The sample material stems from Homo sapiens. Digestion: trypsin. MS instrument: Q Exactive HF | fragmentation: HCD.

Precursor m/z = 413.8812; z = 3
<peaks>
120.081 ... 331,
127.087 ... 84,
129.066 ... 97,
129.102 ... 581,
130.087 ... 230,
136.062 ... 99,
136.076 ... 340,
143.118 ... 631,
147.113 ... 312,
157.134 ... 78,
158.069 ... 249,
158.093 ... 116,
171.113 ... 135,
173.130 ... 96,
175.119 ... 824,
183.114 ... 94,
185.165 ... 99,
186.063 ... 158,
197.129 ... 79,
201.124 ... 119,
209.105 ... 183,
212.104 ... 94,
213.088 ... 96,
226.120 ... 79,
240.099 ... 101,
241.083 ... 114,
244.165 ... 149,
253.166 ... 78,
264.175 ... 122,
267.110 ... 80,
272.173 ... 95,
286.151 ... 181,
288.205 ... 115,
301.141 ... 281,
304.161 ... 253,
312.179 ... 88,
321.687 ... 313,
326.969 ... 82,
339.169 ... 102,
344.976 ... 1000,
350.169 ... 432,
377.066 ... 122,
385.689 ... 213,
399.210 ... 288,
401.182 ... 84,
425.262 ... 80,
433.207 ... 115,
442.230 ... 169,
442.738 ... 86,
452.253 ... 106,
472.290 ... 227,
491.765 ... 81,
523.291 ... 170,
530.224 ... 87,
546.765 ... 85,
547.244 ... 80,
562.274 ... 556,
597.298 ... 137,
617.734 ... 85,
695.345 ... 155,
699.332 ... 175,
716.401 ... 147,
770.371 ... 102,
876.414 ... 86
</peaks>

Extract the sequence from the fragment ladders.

In neutral form, the 3+ precursor at m/z 413.8812 has a mass of 1238.622 Da.

y series, read from the C-terminus, beginning at water plus a proton (19.018):
y1 175.119: +156.101 = R
y2 312.179: +137.060 = H
y3 399.210: +87.031 = S
y4 562.274: +163.064 = Y
y5 699.332: +137.058 = H
y6 770.371: +71.039 = A
Final y -> MH+: 469.26 = a stretch that the mass alone does not identify

Partial sequence: <469.26>AHYSHR.

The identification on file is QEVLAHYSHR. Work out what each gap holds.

QEVL weighs 469.254, for the gap of 469.26.
The peptide's calculated mass is 1238.616 Da.

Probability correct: 99%
Labelled peaks: Imm-Y = 136.076, y1-NH3 = 158.093, y1 = 175.119, b2-H2O = 240.099, b2-NH3 = 241.083, y2 = 312.179, b3-H2O = 339.169, y5++ = 350.169, y6++ = 385.689, y3 = 399.210, y7++ = 442.230, b4-H2O = 452.253, y8++ = 491.765, b5-H2O = 523.291, y4 = 562.274, y5 = 699.332, y6 = 770.371